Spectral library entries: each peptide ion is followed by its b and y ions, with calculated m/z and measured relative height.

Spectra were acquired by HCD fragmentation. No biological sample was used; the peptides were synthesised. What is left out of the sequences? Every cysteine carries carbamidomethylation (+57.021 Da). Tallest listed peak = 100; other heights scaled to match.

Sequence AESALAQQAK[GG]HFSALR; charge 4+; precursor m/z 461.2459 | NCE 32
175.119 28 y1
201.087 46 b2
288.119 6 b3
288.203 11 y2
359.240 14 y3
446.272 33 y4
457.581 7 y11+++
486.772 16 y7++
495.276 14 y12+++
522.291 35 y8++
586.320 28 y9++
593.341 43 y5
650.349 25 y10++
685.868 100 y11++
730.399 66 y6
742.410 38 y12++
821.445 7 y14++
972.537 16 y7
1043.574 16 y8
1171.633 7 y9

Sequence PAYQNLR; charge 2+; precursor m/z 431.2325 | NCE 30
169.097 36 b2
175.119 12 y1
288.203 3 y2
332.160 3 b3
347.188 2 y5++
402.246 11 y3
460.219 2 b4
530.305 25 y4
574.262 1 b5
693.368 96 y5
764.405 100 y6

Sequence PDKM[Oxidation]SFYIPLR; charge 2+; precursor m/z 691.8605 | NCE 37
175.119 40 y1
213.087 20 b2
288.203 4 y2
341.182 27 b3
385.256 84 y3
488.217 4 b4
498.340 24 y4
575.249 2 b5
585.821 5 y9++
643.334 2 y10++
661.403 44 y5
808.472 36 y6
885.381 2 b7
895.504 100 y7
998.465 1 b8
1042.539 13 y8
1170.634 1 y9
1285.661 2 y10

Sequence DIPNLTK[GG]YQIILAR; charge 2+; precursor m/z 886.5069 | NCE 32
175.119 7 y1
229.118 2 b2
246.156 8 y2
359.240 14 y3
440.214 4 b4
472.324 14 y4
553.298 2 b5
559.838 2 y8++
585.408 11 y5
610.362 5 y9++
666.904 5 y10++
713.467 19 y6
723.925 4 y11++
763.932 25 b12++
772.451 100 y12++
828.993 1 y13++
876.530 43 y7
1118.668 26 y8
1219.716 41 y9
1332.800 17 y10
1446.843 9 y11
1543.896 12 y12

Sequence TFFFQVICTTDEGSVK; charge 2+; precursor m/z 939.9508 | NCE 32
147.113 12 y1
246.181 3 y2
249.123 100 b2
333.213 7 y3
390.235 27 y4
396.192 51 b3
519.277 33 y5
543.260 11 b4
634.304 19 y6
671.319 8 b5
735.352 22 y7
770.387 8 b6
836.400 27 y8
996.430 71 y9
1109.514 91 y10
1208.583 53 y11
1336.641 20 y12
1483.710 12 y13

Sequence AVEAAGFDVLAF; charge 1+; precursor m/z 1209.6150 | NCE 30
171.113 20 b2
300.155 65 b3
371.193 92 b4
442.230 81 b5
499.251 43 b6
646.320 41 b7
761.346 100 b8
860.415 34 b9

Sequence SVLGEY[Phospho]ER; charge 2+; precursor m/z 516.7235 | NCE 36
175.119 17 y1
187.108 33 b2
300.192 1 b3
304.162 2 y2
367.131 1 y5++
423.673 2 y6++
547.191 15 y3
676.234 11 y4
733.255 100 y5
846.339 56 y6

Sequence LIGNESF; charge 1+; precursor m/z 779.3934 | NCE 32
166.086 54 y1
227.175 100 b2
253.118 53 y2
284.197 29 b3
382.161 15 y3
398.240 42 b4
496.204 9 y4
527.282 63 b5
553.225 13 y5
614.314 20 b6
666.309 14 y6

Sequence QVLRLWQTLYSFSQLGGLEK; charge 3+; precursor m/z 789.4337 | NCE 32
147.113 12 y1
228.134 15 b2
249.163 4 b4++
276.155 13 y2
341.218 4 b3
389.239 7 y3
398.745 4 b6++
446.261 23 y4
462.774 22 b7++
489.766 2 y9++
497.319 7 b4
503.282 65 y5
513.298 56 b8++
569.840 10 b9++
610.404 11 b5
614.814 5 y11++
616.366 46 y6
651.372 4 b10++
694.888 5 b11++
744.425 22 y7
796.483 25 b6
811.938 1 b13++
831.457 91 y8
924.541 26 b7
932.509 1 b15++
978.525 54 y9
1013.541 2 y17++
1025.589 40 b8
1065.557 100 y10
1070.083 14 y18++
1138.673 37 b9
1228.621 80 y11
1301.736 10 b10
1341.705 10 y12
1388.769 2 b11
1442.753 5 y13

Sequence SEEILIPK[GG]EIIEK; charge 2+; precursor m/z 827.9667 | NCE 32
147.113 2 y1
217.082 23 b2
276.155 2 y2
346.124 48 b3
389.239 2 y3
459.209 36 b4
485.782 8 y7++
502.324 4 y4
542.324 2 y8++
572.293 19 b5
631.366 4 y5
685.377 2 b6
873.504 4 y6
970.557 100 y7
1083.641 26 y8
1196.725 17 y9
1309.809 3 y10
1438.852 1 y11